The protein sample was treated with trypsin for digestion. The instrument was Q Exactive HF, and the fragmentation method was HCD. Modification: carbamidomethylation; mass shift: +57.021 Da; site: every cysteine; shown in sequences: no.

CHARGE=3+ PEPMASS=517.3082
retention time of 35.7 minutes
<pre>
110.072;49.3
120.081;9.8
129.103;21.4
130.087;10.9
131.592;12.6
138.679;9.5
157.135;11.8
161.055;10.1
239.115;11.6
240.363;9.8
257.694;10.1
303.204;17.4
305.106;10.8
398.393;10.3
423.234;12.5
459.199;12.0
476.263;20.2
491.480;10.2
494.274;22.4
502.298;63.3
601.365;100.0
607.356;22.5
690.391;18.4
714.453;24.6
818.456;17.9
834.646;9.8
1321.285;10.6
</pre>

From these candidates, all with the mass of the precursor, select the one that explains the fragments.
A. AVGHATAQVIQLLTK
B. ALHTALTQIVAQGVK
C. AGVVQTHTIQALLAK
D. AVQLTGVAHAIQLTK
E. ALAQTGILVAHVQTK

Which one? B, ALHTALTQIVAQGVK.

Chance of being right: 99%
Ion assignments: y3 at 303.204; y5 at 502.298; y6 at 601.365; y7 at 714.453; b4 at 423.234; b5 at 494.274; b6 at 607.356; y1-H2O at 129.103; y1-NH3 at 130.087; b5-H2O at 476.263; b7-H2O at 690.391; b8-H2O at 818.456; a2 at 157.135; internal HT at 239.115; Imm-H at 110.072